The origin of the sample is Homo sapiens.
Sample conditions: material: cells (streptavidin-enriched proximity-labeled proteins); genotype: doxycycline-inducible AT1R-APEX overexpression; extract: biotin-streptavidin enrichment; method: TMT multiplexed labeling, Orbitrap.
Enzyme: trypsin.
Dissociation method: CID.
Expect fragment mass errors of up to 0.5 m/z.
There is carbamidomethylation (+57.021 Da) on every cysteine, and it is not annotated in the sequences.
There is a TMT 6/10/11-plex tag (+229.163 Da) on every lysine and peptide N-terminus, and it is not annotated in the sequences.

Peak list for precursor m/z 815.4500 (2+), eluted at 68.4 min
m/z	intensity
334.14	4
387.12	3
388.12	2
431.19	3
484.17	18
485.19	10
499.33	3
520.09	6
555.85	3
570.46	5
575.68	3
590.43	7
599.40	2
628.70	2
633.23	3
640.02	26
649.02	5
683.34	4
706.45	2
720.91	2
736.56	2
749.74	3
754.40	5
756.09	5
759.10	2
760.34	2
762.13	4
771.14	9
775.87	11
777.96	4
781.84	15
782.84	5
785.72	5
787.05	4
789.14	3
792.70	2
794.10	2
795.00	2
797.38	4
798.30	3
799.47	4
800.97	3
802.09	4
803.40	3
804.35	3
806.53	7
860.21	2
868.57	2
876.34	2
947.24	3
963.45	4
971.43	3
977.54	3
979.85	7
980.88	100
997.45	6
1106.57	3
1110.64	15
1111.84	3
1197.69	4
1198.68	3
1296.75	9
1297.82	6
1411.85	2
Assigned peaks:
m/z 334.14: y3
m/z 520.09: y5
m/z 633.23: y6
m/z 876.34: y8
m/z 570.46: b4
m/z 683.34: b5
m/z 754.40: b6
m/z 868.57: b7
m/z 997.45: b8
m/z 1110.64: b9
m/z 1197.69: b10
m/z 1296.75: b11
m/z 1411.85: b12
m/z 736.56: b6-18
m/z 1111.84: b9 isotope
m/z 1198.68: b10 isotope
m/z 1297.82: b11 isotope
Best match: IGGILANELSVDEA
Match confidence: confident
Molecular formula: C68[13C]4H121N16[15N]O25 | Order not fixed by the main ion series: I1-I4, E13-A14